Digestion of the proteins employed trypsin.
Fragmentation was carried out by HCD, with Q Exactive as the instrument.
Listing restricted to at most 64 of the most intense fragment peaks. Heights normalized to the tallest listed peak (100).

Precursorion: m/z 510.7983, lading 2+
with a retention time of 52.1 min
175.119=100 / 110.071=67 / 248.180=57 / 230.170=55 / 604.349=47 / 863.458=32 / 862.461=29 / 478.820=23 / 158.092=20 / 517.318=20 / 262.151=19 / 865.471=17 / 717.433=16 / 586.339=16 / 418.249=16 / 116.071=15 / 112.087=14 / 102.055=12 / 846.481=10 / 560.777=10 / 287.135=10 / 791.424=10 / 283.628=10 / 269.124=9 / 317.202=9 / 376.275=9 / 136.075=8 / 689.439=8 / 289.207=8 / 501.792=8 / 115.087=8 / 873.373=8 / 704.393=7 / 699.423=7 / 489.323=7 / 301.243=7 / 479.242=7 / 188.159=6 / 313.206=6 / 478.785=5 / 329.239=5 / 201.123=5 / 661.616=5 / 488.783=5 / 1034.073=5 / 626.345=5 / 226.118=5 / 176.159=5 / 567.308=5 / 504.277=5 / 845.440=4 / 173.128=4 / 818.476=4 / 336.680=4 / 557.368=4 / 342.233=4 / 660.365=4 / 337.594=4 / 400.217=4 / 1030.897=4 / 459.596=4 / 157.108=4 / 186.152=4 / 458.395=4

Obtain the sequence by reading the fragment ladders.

The precursor sits at m/z 510.7983 with charge 2+, so the neutral mass is 1019.582 Da.

y series (read from the C-terminus; start 19.018, water plus a proton):
y1 175.119: +156.101 = R
y 504.277: +329.158 = a stretch of undetermined residues
y 704.393: +200.116 = perhaps L/I + S, or T + V (order unknown)
Delta mass, final y ion to intact peptide (MH+): 316.20 = S with the terminal +229.16

b fragments, read from the N-terminus, starting with one proton (1.007):
b1 317.202: +316.195 = S with the terminal +229.16
b2 418.249: +101.047 = T
b3 517.318: +99.069 = V
b4 604.349: +87.031 = S
b5 717.433: +113.084 = L/I
b6 846.481: +129.048 = E
From the end of the b ladder to the whole peptide (MH+, less water): 156.10 = R

Matched to (+229.16)-STVSLER, 1019.581 Da calc. The ladders do not distinguish L from I.

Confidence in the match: high, 99%
Peak assignments:
175.119: y1 +R
504.277: y4 +SLE
704.393: y6 +TV
317.202: b1 +(+229.16)-S
418.249: b2 +T
517.318: b3 +V
604.349: b4 +S
717.433: b5 +L
846.481: b6 +E
157.108: y1-H2O
158.092: y1-NH3
287.135: y2-NH3
400.217: y3-NH3
586.339: b4-H2O
699.423: b5-H2O
289.207: a1
489.323: a3
689.439: a5
818.476: a6
501.792: prec-H2O^2+
102.055: immonium E
112.087: immonium R-NH3
230.170: whole tag